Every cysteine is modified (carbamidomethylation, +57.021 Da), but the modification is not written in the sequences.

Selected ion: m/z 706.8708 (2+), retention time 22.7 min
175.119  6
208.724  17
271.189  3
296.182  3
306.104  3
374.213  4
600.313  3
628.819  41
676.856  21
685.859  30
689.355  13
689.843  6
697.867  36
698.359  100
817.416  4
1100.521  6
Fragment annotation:
mz,ion
175.119,y1
374.213,y3
817.416,y8
1100.521,y11
628.819,y12 2+
296.182,b2-NH3
697.867,prec-H2O 2+
698.359,prec-NH3 2+
Peptide matches:
1) RRPGELSGGEAQR (prob. 90%)
PTMs: none; Calculated mass: 1411.7280 Da; Mass error: -0.7 ppm; Explained intensity: 67%; Protein: Peptide ABC transporter ATPase (RAM_47540, A0A9R0P7S6); Residues: 145-157; Taxon: Amycolatopsis mediterranei

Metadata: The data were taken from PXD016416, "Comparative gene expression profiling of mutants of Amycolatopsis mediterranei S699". Material from Amycolatopsis mediterranei S699 was analysed. Sample details: material: cells. The sample was digested using trypsin. The instrument was Q Exactive.